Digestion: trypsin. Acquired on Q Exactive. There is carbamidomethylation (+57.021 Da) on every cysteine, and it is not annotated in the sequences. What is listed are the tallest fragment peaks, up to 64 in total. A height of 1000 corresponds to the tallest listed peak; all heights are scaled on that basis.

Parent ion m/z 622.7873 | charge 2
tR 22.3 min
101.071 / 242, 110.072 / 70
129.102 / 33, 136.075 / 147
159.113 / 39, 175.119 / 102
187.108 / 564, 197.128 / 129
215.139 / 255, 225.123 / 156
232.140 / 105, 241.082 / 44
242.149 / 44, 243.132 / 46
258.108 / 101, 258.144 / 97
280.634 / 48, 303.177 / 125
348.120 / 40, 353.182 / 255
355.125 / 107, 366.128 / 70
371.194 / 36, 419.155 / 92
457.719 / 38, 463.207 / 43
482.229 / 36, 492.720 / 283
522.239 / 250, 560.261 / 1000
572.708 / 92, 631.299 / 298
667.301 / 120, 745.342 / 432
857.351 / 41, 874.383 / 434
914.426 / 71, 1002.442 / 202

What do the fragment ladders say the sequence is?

In neutral form, the 2+ precursor at m/z 622.7873 has a mass of 1243.560 Da.

Here is the y series, read from the C-terminus and starting from water plus a proton (19.018):
y1 175.119: +156.101 = R
y2 232.140: +57.021 = G
y3 303.177: +71.037 = A
y4 463.207: +160.030 = C(+57.02)
y5 560.261: +97.054 = P
y6 631.299: +71.038 = A
y7 745.342: +114.043 = N
y8 874.383: +129.041 = E
y9 1002.442: +128.059 = Q
What is left from the last y ion to MH+: 242.13 = a gap consistent with E + L/I, or K + N

b ions, from the N-terminus, starting at a proton (1.007):
b2 243.132: +242.125 = a gap consistent with E + L/I, or K + N
b3 371.194: +128.062 = Q

Result: <gap 242.125>QENAPCAGR, incomplete where a mass is shown.

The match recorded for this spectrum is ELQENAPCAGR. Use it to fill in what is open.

242.125 = EL (calculated 242.127)
Total: 1243.562 Da calculated, 1243.560 Da from the precursor.

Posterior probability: 0.99
Assignments: immonium Q (101.07), y1 (175.12), a2 (215.14), b2-H2O (225.12), y2 (232.14), int LQ (242.15), b2 (243.13), int QE (258.11), y5(2+) (280.63), y3 (303.18), b3-H2O (353.18), b3 (371.19), y4 (463.21), b4-H2O (482.23), y9-H2O(2+) (492.72), y5 (560.26), y6 (631.30), b6-H2O (667.30), y7 (745.34), y8-NH3 (857.35), y8 (874.38), y9 (1002.44)